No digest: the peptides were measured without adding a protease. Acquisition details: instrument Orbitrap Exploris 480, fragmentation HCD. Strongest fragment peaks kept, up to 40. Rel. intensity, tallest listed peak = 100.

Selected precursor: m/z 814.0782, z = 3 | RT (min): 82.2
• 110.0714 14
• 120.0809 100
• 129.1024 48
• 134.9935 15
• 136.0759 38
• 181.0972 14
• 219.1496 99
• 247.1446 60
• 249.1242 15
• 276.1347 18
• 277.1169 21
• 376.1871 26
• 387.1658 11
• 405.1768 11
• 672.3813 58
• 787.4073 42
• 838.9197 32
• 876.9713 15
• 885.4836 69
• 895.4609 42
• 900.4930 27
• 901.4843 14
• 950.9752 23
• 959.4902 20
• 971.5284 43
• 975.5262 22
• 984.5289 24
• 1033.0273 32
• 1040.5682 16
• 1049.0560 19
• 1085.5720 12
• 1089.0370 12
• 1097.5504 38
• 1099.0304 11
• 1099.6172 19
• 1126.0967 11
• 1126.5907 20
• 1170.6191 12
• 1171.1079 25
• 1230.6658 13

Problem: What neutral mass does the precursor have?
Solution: Subtract 1.00728 from the m/z and multiply the result by 3: 2439.213 Da.

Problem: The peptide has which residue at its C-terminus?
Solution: Residue: valine (V).

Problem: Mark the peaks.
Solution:
m/z 120.0809: immonium F
m/z 219.1496: a2
m/z 247.1446: b2
m/z 249.1242: internal FE-CO
m/z 276.1347: internal FQ
m/z 277.1169: internal FE
m/z 376.1871: b3
m/z 387.1658: internal EFQ-H2O
m/z 405.1768: internal EFQ
m/z 672.3813: y6
m/z 787.4073: y7
m/z 838.9197: y15 2+
m/z 895.4609: y16 2+
m/z 900.4930: y8
m/z 950.9752: y17-NH3 2+
m/z 959.4902: y17 2+
m/z 971.5284: y9
m/z 1033.0273: y18 2+
m/z 1089.0370: y19-NH3 2+
m/z 1097.5504: y19 2+
m/z 1099.6172: y10
m/z 1230.6658: y11

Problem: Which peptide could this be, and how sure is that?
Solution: VFEFQLTSEEMKAIDGLNRNV
Posterior probability: 99%

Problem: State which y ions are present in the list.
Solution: y6, y7, y8, y9, y10, y11, y15, y16, y17, y18 and y19.

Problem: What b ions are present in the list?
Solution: b2 and b3.

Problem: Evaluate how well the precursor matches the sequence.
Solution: Taking 814.0774 as the calculated m/z, the error equals +1.0 ppm.

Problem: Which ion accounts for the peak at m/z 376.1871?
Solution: The peak at m/z 376.1871 belongs to b3, i.e. the first 3 residues (VFE), charge 1+.